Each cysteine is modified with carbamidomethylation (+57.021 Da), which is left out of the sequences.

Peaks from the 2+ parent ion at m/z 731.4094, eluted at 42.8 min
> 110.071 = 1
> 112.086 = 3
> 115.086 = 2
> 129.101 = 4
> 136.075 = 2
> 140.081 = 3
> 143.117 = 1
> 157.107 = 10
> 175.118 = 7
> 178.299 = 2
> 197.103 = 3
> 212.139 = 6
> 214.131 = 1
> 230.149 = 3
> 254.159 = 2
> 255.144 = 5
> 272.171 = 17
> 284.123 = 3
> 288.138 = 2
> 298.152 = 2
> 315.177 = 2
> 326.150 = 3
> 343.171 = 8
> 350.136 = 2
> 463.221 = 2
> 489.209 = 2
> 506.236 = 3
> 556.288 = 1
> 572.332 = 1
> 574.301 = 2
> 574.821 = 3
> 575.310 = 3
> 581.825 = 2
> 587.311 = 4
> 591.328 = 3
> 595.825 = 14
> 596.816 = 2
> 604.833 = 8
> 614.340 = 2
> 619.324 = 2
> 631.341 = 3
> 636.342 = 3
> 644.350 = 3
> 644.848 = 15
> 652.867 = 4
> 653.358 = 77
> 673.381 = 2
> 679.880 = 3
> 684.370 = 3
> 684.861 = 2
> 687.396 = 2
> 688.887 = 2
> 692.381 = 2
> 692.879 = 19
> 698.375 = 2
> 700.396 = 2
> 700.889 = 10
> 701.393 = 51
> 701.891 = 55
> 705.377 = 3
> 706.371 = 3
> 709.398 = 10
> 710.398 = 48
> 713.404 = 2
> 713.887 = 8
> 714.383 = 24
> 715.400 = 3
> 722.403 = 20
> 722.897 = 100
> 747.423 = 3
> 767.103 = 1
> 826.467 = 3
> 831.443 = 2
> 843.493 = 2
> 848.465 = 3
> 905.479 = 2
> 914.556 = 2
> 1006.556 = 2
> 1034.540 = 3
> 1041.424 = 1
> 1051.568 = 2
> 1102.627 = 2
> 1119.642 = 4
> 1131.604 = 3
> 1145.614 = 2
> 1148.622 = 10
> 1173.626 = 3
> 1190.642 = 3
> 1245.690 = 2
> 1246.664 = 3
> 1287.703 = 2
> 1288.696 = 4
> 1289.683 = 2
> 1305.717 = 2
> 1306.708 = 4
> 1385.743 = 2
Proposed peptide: RGEYIKTWRPR [0.99]
Chemical formula: C66H104N22O16; Monoisotopic mass: 1460.8001 Da; Explained intensity: 52%; Backbone bonds with an ion: 10 of 10; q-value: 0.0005; Order not shown by the fragments: none
Marked peaks: y1 +R at 175.118, y2 +P at 272.171, y4 +WR at 614.340, y5 +T at 715.400, y6 +K at 843.493, y8 +YI at 1119.642, y10 +GE at 1305.717, y10²⁺ at 653.358, b2 +RG at 214.131, b3 +E at 343.171, b4 +Y at 506.236, b5 +I at 619.324, b6 +K at 747.423, b7 +T at 848.465, b8 +W at 1034.540, b9 +R at 1190.642, b9²⁺ at 595.825, b10 +P at 1287.703, b10²⁺ at 644.350, y1-H2O at 157.107, y2-H2O at 254.159, y2-NH3 at 255.144, y5-NH3 at 698.375, y6-NH3 at 826.467, y8-NH3 at 1102.627, y10-NH3 at 1288.696, y10-NH3²⁺ at 644.848, b2-NH3 at 197.103, b3-NH3 at 326.150, b4-NH3 at 489.209, b7-NH3 at 831.443, b9-NH3 at 1173.626, b9-NH3²⁺ at 587.311, a3 at 315.177, a5 at 591.328, prec-H2O²⁺ at 722.403, prec-NH3²⁺ at 722.897, KT-H2O internal at 212.139, KT internal at 230.149, GEY internal at 350.136, GEYI internal at 463.221, KTWR internal at 572.332, Imm-R-NH3 at 112.086, Imm-Y at 136.075

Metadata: The sample comes from Homo sapiens. Conditions of this sample: strain: HEK293T; material: cells; genotype: HA-AKT1 overexpression; time: 48 h post transfection; extract: HA immunoprecipitation, AKT1 gel band. Cleavage enzyme: trypsin. Note that the data were acquired on Orbitrap Fusion Lumos with HCD fragmentation.